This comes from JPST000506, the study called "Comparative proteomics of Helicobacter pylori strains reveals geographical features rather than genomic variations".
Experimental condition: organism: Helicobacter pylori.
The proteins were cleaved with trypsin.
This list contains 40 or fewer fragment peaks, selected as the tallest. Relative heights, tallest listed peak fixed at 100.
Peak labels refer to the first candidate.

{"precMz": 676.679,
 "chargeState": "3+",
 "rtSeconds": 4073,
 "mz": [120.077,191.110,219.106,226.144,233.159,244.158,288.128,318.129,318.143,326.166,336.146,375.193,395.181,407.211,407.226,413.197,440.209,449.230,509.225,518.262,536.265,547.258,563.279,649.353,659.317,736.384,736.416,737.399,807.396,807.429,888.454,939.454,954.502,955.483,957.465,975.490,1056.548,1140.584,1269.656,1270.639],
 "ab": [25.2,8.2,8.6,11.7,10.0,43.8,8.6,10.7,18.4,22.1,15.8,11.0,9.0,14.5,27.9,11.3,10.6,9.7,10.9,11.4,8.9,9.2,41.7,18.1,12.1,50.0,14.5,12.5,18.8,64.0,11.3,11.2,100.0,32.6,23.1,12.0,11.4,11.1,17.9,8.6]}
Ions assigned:
mz,ion
407.226,y3 +YPK
536.265,y4 +E
649.353,y5 +L
736.384,y6 +S
807.429,y7 +A
954.502,y8 +F
1140.584,y10 +SV
1269.656,y11 +E
563.279,b5
888.454,b8 +PVE
975.490,b9 +S
518.262,y4-H2O
955.483,y17-NH3^2
318.143,b3-H2O
957.465,b9-H2O
1056.548,b10-H2O
440.209,internal-NPVE
Peptide call: TSFINPVESVFASLEYPK - 99%
PTMs: none | Chemical formula: C95H142N20O29 | Theoretical neutral mass: 2027.0252 Da | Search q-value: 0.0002 | Order not fixed by the main ion series: T1-N5, P6-V7, Y16-K18